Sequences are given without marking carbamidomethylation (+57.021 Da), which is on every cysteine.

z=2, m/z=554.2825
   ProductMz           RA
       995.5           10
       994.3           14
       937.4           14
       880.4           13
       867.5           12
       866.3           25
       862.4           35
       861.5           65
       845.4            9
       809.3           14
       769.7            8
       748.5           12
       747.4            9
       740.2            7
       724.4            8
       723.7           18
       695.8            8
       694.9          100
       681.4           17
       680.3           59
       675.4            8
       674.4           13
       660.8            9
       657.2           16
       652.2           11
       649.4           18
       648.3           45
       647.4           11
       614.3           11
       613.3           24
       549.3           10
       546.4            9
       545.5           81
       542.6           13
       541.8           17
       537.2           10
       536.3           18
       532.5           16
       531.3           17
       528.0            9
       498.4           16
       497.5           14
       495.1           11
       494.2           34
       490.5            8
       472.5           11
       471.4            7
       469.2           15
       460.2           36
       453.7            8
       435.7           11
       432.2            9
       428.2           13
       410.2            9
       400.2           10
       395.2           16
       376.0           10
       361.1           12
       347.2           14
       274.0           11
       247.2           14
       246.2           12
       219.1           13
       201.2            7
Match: LGAGEWFTAR, 99%
Cleavages seen: 8 of 9
Protein's organism: Ceratopteris richardii
Observed mass: 1106.550 Da
Order not shown by the fragments: A9-R10
Annotated peaks: 246.2 is y2, 347.2 is y3, 494.2 is y4, 680.3 is y5, 809.3 is y6, 866.3 is y7, 937.4 is y8, 469.2 is y8++, 994.3 is y9, 428.2 is b5, 460.2 is y8-H2O++, 410.2 is b5-H2O, 400.2 is a5, 545.5 is precursor-H2O++, 495.1 is y4 iso1, 681.4 is y5 iso1, 867.5 is y7 iso1

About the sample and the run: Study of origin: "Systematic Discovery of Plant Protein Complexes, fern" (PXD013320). The material is from Ceratopteris richardii. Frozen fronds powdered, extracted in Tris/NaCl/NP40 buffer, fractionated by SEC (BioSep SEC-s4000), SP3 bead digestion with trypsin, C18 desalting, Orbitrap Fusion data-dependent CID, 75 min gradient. Sample details: run type: fraction series; material: frond extract; extract: native extract, size exclusion chromatography. Digestion was done with trypsin. Acquisition was done on Orbitrap Fusion. Fragment tolerance: 0.5 m/z.